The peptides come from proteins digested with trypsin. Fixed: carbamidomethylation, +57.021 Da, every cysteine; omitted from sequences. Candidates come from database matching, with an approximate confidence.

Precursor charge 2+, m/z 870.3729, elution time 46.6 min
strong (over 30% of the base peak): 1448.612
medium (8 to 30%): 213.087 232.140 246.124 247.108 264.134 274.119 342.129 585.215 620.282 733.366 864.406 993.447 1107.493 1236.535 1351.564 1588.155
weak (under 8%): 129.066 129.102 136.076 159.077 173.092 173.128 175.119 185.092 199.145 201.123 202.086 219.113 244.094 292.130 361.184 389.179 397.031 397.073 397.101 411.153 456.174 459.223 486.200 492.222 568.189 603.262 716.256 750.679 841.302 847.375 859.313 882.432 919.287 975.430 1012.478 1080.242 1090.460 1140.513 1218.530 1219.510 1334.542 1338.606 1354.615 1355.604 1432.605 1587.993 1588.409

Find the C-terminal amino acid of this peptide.
Arginine, written R.

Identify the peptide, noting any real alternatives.
1. QYPDENEMIQMEGR: near certain, 99%

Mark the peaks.
* 175.119 = y1
* 232.140 = y2
* 361.184 = y3
* 492.222 = y4
* 620.282 = y5
* 733.366 = y6
* 864.406 = y7
* 993.447 = y8
* 1107.493 = y9
* 1236.535 = y10
* 1351.564 = y11
* 1448.612 = y12
* 292.130 = b2
* 389.179 = b3
* 603.262 = y5-NH3
* 847.375 = y7-NH3
* 975.430 = y8-H2O
* 1090.460 = y9-NH3
* 1218.530 = y10-H2O
* 1219.510 = y10-NH3
* 1334.542 = y11-NH3
* 274.119 = b2-H2O
* 486.200 = b4-H2O
* 859.313 = b7-NH3
* 264.134 = a2
* 185.092 = internal PD-CO
* 213.087 = internal PD
* 244.094 = internal EN
* 342.129 = internal PDE
* 456.174 = internal PDEN
* 585.215 = internal PDENE
* 716.256 = internal PDENEM
* 136.076 = imm(Y)

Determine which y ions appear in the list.
y1, y2, y3, y4, y5, y6, y7, y8, y9, y10, y11 and y12.

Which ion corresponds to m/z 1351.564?
m/z 1351.564 is labelled y11, which refers to the last 11 residues (DENEMIQMEGR), charge 1+.

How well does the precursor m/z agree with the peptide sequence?
Expected m/z 870.3718; deviation +1.3 ppm.

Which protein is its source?
Erythrocyte membrane protein, putative (A0A5K4F7L8), residues 1112 to 1125.